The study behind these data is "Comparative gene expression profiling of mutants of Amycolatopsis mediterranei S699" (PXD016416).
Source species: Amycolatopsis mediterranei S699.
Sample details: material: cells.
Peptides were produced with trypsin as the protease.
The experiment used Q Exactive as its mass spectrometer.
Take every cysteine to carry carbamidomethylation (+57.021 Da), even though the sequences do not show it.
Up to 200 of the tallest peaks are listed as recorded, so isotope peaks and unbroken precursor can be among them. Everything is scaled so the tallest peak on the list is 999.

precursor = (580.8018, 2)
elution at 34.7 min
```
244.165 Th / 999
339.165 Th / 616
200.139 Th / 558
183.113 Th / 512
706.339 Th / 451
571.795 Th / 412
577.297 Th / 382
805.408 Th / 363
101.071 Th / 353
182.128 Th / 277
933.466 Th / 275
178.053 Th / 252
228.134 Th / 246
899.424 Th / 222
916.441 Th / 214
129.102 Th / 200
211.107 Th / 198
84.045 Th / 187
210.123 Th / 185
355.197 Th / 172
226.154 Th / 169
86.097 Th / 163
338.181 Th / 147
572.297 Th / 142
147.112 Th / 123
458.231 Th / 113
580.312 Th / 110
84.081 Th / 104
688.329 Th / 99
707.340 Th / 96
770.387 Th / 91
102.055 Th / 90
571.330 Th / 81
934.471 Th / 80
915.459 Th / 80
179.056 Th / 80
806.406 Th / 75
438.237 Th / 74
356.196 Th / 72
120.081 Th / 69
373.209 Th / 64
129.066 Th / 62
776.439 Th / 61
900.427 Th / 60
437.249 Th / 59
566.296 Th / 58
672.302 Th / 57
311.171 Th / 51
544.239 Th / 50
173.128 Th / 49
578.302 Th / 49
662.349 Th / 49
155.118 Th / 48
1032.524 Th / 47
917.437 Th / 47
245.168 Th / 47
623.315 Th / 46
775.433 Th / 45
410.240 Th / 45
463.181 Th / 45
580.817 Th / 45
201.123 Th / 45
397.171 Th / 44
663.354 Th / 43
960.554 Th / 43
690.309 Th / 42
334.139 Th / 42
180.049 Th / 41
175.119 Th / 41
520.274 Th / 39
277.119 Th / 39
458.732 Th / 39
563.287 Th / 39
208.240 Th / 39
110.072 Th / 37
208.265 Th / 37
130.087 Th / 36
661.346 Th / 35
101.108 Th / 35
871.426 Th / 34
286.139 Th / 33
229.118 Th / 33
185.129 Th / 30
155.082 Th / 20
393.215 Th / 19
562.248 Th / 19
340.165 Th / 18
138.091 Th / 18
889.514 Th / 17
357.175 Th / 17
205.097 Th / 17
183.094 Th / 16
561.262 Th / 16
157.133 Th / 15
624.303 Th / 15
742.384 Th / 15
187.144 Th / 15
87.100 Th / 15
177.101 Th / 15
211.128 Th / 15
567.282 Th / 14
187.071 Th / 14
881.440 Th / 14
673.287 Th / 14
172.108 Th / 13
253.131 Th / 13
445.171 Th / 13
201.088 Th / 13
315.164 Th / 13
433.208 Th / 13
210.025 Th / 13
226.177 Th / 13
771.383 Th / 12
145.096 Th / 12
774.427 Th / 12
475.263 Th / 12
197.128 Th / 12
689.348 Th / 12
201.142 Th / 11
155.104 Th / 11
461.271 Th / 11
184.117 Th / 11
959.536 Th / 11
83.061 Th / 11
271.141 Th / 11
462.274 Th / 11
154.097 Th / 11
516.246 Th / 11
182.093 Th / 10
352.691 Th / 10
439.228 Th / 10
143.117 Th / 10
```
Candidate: QVQVEGFEPK
Confidence in the match: secure, 99%
Chemical formula: C52H81N13O17; Calculated monoisotopic mass: 1159.5873 Da; Cleavages seen: 8 of 9; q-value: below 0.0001; Protein match: Anion-transporting ATPase (RAM_45415, A0A9R0UE75); Species: Amycolatopsis mediterranei; Neutral mass: 1159.589 Da; Order not shown by the fragments: Q1-V2
Assignments: 244.165 -> y2, 339.165 -> b3-NH3, 200.139 -> a2, 706.339 -> y6, 571.795 -> precursor-H2O^2, 577.297 -> y5, 805.408 -> y7, 101.071 -> a1, 933.466 -> y8, 228.134 -> b2, 899.424 -> b8-H2O, 916.441 -> y8-NH3, 129.102 -> y1-H2O, 211.107 -> b2-NH3, 84.045 -> Imm-E-H2O, 210.123 -> b2-H2O, 355.197 -> y3-H2O, 226.154 -> y2-H2O, 338.181 -> b3-H2O, 572.297 -> precursor-H2O^2+i, 147.112 -> y1, 458.231 -> y8-H2O^2, 84.081 -> Imm-K-NH3, 688.329 -> y6-H2O, 707.340 -> y6+i, 770.387 -> b7-H2O, 102.055 -> Imm-E, 934.471 -> y8+i, 915.459 -> y8-H2O, 806.406 -> y7+i, 438.237 -> b4-NH3, 356.196 -> b3, 120.081 -> Imm-F, 373.209 -> y3, 900.427 -> b8-H2O+i, 437.249 -> b4-H2O, 566.296 -> b5-H2O, 578.302 -> y5+i, 917.437 -> y8-NH3+i, 245.168 -> y2+i, 623.315 -> b6-H2O, 463.181 -> internal EGFE, 201.123 -> internal VE-CO, 334.139 -> internal EGF, 520.274 -> y4, 277.119 -> internal FE, 458.732 -> y8-H2O^2+i, 130.087 -> y1-NH3, 101.108 -> Imm-K, 286.139 -> internal VEG, 229.118 -> internal VE, 357.175 -> internal QVE, 205.097 -> internal GF, 624.303 -> b6-NH3, 177.101 -> internal GF-CO, 211.128 -> b2-H2O+i, 567.282 -> b5-NH3, 187.071 -> internal EG, 433.208 -> internal VEGF, 201.142 -> a2+i